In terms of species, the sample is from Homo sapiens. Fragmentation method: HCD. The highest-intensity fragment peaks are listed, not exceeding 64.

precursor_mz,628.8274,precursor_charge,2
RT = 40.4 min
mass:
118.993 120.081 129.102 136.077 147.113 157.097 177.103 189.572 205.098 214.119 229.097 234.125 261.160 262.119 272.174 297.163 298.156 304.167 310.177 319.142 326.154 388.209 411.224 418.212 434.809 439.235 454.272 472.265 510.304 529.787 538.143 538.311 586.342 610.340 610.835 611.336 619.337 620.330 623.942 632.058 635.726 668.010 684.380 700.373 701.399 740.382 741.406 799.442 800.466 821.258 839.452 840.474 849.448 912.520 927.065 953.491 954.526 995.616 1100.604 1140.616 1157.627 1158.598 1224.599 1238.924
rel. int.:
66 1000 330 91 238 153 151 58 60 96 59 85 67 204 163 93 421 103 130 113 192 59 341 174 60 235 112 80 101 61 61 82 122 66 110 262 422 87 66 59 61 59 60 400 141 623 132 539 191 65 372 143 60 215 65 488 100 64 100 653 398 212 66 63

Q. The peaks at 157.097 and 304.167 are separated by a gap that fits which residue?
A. A gap of 147.070 fits phenylalanine (F), residue mass 147.068.

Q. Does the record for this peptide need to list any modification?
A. No.

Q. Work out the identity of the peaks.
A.
  120.081 F immonium
  740.382 y(6)
  953.491 y(8)
  839.452 y(7)
  411.224 y(3)
  129.102 a(2)
  611.336 y(5)
  147.113 y(1)
  418.212 b(4)
  157.097 b(2)
  310.177 y(2)
  319.142 int(GFN)
  304.167 b(3)
  297.163 y(5)-H2O++
  136.077 Y immonium

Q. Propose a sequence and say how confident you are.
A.
  VGFNVETVTYK, 99%

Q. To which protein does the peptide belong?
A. ADP-ribosylation factor 6 (ARF6, P62330), residues 45 to 55.

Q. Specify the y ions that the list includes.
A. y1, y2, y3, y5, y6, y7 and y8.

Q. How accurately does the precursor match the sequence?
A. Computed m/z 628.8297, giving -3.7 ppm error.

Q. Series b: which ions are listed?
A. b2, b3 and b4.